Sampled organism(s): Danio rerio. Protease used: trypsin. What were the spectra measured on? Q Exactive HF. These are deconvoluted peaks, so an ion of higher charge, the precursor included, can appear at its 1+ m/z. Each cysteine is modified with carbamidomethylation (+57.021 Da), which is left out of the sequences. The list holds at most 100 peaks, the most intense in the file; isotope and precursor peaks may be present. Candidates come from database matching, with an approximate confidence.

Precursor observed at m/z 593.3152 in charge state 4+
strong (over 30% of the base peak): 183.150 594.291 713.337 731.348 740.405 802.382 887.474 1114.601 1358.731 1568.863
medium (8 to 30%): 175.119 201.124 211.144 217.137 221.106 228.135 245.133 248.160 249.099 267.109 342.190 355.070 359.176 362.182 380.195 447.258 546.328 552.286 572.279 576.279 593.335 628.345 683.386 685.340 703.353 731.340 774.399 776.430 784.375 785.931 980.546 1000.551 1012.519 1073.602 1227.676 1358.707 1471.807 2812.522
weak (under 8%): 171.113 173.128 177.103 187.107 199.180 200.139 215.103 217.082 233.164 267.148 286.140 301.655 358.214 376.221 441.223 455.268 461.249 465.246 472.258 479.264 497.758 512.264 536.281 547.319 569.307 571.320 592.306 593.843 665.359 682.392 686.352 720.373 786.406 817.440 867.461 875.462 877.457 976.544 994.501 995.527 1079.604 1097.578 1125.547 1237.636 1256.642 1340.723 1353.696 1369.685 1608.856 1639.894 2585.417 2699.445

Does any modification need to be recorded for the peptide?
Negative.

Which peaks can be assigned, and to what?
mz,ion
171.11,int(VA)
183.15,int(PL-28)
187.11,int(VD-28)
200.14,int(LN-28)
211.14,int(PL)
215.10,int(VD)
217.14,int(LM-28)
228.14,int(LN)
245.13,int(LM)
248.16,y(2)
249.10,b(2)-18
267.11,b(2)
342.19,y(6)^2
358.21,y(3)-18
359.18,int(MLN)
362.18,b(3)-18
376.22,y(3)
380.20,b(3)
441.22,b(8)-18^2
447.26,y(4)
455.27,int(PLML)
461.25,b(4)-18
465.25,int(HLVD)
472.26,int(LMLN)
479.26,b(4)
497.76,b(9)-18^2
546.33,y(5)
572.28,b(10)^2
576.28,b(5)-18
682.39,int(PLMLNL)
683.39,y(6)
703.35,a(6)
713.34,b(6)-18
731.35,b(6)
740.41,y(7)
776.43,y(14)-17^2
784.38,b(7)-18
802.38,b(7)
887.47,y(8)
994.50,b(9)-18
1000.55,y(9)
1012.52,b(9)
1097.58,y(10)-17
1114.60,y(10)
1125.55,b(10)-18
1227.68,y(11)
1256.64,b(11)
1340.72,y(12)-18
1358.73,y(12)
1471.81,y(13)
1568.86,y(14)
1639.89,y(15)

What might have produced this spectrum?
* EHLVDHAPLMLNLFGHVAQTK (0.99)